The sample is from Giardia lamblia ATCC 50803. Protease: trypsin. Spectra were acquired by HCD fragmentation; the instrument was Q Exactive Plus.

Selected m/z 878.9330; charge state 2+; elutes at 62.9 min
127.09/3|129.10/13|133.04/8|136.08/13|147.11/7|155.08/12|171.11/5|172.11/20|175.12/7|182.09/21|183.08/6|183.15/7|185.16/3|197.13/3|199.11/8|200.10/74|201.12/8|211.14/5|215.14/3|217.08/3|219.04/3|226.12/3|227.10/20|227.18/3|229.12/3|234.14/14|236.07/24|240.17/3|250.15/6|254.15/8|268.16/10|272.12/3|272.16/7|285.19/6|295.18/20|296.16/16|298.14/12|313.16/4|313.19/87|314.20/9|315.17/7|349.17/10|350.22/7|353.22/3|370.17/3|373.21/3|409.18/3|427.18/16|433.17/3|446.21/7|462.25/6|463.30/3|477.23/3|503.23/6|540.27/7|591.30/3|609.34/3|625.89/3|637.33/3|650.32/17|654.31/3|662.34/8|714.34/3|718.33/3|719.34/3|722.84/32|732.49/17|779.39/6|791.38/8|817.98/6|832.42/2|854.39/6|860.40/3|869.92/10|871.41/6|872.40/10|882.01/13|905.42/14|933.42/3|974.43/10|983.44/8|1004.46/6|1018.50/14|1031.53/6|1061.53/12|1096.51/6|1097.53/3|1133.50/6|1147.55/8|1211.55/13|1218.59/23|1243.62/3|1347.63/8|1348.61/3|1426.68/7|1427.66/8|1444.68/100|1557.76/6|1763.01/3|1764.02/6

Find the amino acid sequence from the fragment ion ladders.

A neutral mass of 1755.851 Da follows from the precursor at m/z 878.9330 with charge 2+.

y series (read from the C-terminus; start 19.018, water plus a proton):
y1 147.11: +128.09 = K
y2 234.14: +87.03 = S
y3 349.17: +115.03 = D
y4 462.25: +113.08 = L/I
y5 591.30: +129.05 = E
y6 662.34: +71.04 = A
y7 791.38: +129.04 = E
y8 905.42: +114.04 = N
y9 1018.50: +113.08 = L/I
y10 1147.55: +129.05 = E
y11 1218.59: +71.04 = A
y12 1347.63: +129.04 = E
y13 1444.68: +97.05 = P
y14 1557.76: +113.08 = L/I
From the end of the y ladder to the whole peptide (MH+): 199.10 = perhaps A + Q (order unknown)

Here is the b series, read from the N-terminus and starting from a proton (1.007):
b2 200.10: +199.09 = perhaps A + Q (order unknown)
b3 313.19: +113.09 = L/I

From these steps alone: [gap 199.09]LPEAELNEAELDSK. Mass does not tell L from I, so L stands for either.

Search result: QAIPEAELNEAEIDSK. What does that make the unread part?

Gap 199.09 -> QA (199.096)
Calculated mass 1755.853 Da; observed 1755.851 Da.

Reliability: high
Identified fragments: y1-H2O 129.10, y1 147.11, a2 172.11, b2-H2O 182.09, b2-NH3 183.08, internal IP-CO 183.15, internal PE-CO 199.11, b2 200.10, internal ID-CO 201.12, internal IP 211.14, internal PE 227.10, internal ID 229.12, y2 234.14, a3 285.19, b3-H2O 295.18, b3-NH3 296.16, internal PEA 298.14, b3 313.19, y3 349.17, internal PEAE 427.18, y4 462.25, internal PEAEL 540.27, y5 591.30, y6 662.34, y13++ 722.84, y14++ 779.39, y7 791.38, precursor-H2O++ 869.92, y8 905.42, y9 1018.50, y10 1147.55, y11 1218.59, y12 1347.63, y13-NH3 1427.66, y13 1444.68, y14 1557.76